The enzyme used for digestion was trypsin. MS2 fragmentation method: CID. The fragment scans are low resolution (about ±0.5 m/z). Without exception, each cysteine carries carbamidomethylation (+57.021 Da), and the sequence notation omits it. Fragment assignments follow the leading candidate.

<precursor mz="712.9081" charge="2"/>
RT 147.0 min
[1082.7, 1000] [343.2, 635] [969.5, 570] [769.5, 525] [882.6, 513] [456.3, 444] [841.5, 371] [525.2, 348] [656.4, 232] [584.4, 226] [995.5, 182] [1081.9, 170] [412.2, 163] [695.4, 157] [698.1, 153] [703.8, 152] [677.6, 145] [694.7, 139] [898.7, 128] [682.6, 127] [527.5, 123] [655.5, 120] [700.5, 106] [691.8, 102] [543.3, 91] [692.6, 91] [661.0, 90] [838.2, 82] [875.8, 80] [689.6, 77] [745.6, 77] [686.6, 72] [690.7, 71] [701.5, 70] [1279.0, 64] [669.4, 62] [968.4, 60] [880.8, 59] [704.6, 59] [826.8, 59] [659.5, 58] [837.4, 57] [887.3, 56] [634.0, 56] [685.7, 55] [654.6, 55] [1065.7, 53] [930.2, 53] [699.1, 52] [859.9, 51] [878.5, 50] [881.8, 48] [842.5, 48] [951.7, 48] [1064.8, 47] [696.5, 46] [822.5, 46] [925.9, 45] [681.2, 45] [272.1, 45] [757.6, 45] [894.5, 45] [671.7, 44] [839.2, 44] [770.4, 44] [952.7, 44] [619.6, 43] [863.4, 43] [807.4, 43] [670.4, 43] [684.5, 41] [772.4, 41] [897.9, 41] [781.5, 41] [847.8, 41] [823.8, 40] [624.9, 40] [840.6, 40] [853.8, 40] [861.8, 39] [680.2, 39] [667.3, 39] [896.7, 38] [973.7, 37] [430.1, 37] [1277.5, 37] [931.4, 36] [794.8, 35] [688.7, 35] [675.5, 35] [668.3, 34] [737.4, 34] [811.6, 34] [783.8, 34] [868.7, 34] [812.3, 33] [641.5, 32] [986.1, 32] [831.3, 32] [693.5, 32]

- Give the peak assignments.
  y11 1082.7, b3 or y3 343.2, b10 969.5, y8 769.5, y9 882.6, y4 456.3, b8 841.5, b5-H2O 525.2, b6 656.4, y6 584.4, b4-H2O 412.2, p-H2O++ 703.8, y5 527.5, y7 655.5, b5 543.3, b8 isotope 842.5, b2 272.1, b7 770.4, b4 430.1

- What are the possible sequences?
  (+43.01)-DLASILNAGALPVK
Reliability: 0.85

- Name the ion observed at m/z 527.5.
  m/z 527.5 is assigned as y5, that is, the last 5 residues (ALPVK), charge 1+.

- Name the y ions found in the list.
  y4, y5, y6, y7, y8, y9 and y11.

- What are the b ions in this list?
  b2, b4, b5, b6, b7, b8 and b10.

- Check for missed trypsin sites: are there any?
  Missed sites: 0.